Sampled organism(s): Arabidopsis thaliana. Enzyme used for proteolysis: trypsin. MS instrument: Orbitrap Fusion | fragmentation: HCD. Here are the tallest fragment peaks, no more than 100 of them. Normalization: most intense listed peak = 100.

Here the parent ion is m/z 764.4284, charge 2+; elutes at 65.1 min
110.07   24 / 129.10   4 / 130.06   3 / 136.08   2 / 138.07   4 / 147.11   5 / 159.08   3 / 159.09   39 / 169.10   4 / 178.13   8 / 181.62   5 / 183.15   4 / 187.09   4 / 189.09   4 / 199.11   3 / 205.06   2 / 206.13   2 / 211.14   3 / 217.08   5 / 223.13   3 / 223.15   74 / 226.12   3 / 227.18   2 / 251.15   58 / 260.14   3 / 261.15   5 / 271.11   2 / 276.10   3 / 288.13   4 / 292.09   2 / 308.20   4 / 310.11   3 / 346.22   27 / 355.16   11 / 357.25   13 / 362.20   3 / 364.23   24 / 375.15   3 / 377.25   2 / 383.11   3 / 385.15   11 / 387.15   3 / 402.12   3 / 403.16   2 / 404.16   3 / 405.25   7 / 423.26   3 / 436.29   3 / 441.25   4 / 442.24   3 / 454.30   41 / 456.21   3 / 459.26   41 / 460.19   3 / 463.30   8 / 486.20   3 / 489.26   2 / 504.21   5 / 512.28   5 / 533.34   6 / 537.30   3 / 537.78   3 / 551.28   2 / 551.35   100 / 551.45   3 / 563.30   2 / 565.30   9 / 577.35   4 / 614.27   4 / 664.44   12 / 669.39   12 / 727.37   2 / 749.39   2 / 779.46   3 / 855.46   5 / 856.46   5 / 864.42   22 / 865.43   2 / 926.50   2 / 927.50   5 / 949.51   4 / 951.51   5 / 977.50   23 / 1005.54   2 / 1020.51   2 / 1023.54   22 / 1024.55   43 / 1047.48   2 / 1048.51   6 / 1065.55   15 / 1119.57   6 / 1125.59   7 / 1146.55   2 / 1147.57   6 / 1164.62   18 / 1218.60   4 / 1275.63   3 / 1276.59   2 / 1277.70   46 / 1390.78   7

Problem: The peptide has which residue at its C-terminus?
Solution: Lysine, K.

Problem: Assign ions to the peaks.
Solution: 110.07 = immonium H, 129.10 = y1-H2O, 147.11 = y1, 183.15 = int(IP-CO), 211.14 = int(IP), 223.15 = a2, 251.15 = b2, 308.20 = int(IPP), 346.22 = b3-H2O, 357.25 = y3, 364.23 = b3, 402.12 = int(NGDD), 405.25 = int(IPPP), 436.29 = y4-H2O, 454.30 = y4, 463.30 = b4, 489.26 = b9++, 537.78 = b10++, 551.35 = y5, 577.35 = b5, 664.44 = y6, 749.39 = b7, 779.46 = y7, 864.42 = b8, 949.51 = a9, 951.51 = y9, 977.50 = b9, 1065.55 = y10, 1164.62 = y11, 1277.70 = y12, 1390.78 = y13

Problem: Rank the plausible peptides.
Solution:
* HIIVNGDDIPPPIK	0.99